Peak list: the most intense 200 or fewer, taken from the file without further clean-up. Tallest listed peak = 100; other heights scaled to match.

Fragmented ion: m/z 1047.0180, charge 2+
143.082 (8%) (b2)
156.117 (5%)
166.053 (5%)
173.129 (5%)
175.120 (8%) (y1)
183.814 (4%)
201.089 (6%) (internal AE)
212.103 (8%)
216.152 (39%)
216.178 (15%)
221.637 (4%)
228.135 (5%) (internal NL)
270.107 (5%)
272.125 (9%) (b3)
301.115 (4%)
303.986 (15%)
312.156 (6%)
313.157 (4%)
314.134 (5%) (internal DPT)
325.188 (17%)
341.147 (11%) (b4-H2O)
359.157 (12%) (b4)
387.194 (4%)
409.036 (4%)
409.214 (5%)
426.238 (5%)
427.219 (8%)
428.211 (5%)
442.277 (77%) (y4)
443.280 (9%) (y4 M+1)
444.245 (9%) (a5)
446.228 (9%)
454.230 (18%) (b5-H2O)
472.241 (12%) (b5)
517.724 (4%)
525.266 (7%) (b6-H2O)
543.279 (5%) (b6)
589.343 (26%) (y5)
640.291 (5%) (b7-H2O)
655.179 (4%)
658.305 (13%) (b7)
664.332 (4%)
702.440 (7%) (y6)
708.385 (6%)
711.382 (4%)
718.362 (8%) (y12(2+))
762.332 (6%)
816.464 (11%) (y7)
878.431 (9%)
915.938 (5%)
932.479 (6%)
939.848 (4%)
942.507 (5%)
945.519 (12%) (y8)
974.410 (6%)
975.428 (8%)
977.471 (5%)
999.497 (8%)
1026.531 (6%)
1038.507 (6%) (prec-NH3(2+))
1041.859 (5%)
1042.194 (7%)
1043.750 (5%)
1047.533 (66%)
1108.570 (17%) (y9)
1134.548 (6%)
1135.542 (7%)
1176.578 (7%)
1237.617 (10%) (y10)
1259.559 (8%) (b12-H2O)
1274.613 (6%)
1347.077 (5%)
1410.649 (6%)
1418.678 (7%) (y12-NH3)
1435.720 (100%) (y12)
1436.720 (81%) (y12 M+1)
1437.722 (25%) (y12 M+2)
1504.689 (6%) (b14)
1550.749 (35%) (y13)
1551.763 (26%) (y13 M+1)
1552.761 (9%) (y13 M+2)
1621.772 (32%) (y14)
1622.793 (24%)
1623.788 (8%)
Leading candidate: AAESLADPTEYENLFPGLR
Match confidence: very high
Alternatives: nothing close
Modifications: none | Elemental formula: C93H141N23O32 | Backbone bonds with an ion: 14 of 18 | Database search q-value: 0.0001 | Protein: Coatomer subunit beta' (copb2, Q6JWU7) | Organism: Danio rerio

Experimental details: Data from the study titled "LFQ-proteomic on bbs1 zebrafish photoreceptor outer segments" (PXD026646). Derived from Danio rerio. Study of the role of Bbs1/BBSome in zebrafish photoreceptor outer segment protein composition. Outer segments were mechanically isolated and sucrose-gradient enriched from adult (5 month) zygotic bbs1 mutants and wild-type sibling controls (4 pooled samples each) and analysed by label-free quantitative proteomics. Sample conditions: material: photoreceptor outer segments (retina); genotype: bbs1 knockout; time: adult, 5 months; extract: sucrose gradient enriched outer segments. The protease here was trypsin. The mass spectrometer used was Q Exactive HF, with HCD as the fragmentation method.